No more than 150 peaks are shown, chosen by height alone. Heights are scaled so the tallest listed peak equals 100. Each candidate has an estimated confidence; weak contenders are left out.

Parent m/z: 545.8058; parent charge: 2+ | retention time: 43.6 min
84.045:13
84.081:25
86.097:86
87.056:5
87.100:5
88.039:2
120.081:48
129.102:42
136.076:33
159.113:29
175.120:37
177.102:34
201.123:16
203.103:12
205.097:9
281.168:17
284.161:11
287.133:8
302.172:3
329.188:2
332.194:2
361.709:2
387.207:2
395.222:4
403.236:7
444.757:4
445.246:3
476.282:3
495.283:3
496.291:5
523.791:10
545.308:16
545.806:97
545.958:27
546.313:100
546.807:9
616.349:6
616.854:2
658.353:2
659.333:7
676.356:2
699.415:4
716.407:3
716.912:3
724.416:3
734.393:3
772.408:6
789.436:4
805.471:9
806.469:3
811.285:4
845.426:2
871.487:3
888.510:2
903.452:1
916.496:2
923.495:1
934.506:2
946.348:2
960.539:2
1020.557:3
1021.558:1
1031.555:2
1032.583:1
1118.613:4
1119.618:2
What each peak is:
  175.12 y(1)
  281.17 y(4)^2+
  676.36 y(5)
  789.44 y(6)
  395.22 y(6)^2+
  888.51 y(7)
  444.76 y(7)^2+
  495.28 y(8)^2+
  203.10 b(2)
  302.17 b(3)
  916.50 b(8)
  658.35 y(5)-18
  659.33 y(5)-17
  772.41 y(6)-17
  871.49 y(7)-17
  284.16 b(3)-18
  545.81 p^2+
  86.10 immonium L/I
  88.04 immonium D
  87.10 immonium L/I M+1
  546.31 p^2+ M+1
Plausible peptides:
#1 TTVLDVMRR, very high
Monoisotopic mass: 1089.5965 Da
Precursor error: +0.5 ppm
Bonds covered: 6 of 8
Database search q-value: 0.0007
Neutral mass: 1089.597 Da
Order taken from the database: V6-R8

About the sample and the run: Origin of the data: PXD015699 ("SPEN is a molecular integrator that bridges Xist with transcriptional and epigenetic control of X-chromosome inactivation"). Sample organism: Mus musculus. Experimental condition: material: nuclear extract; extract: GFP-trap immunoprecipitate. Proteolytic enzyme: trypsin. The instrument was Q Exactive HF-X, and the fragmentation method was HCD.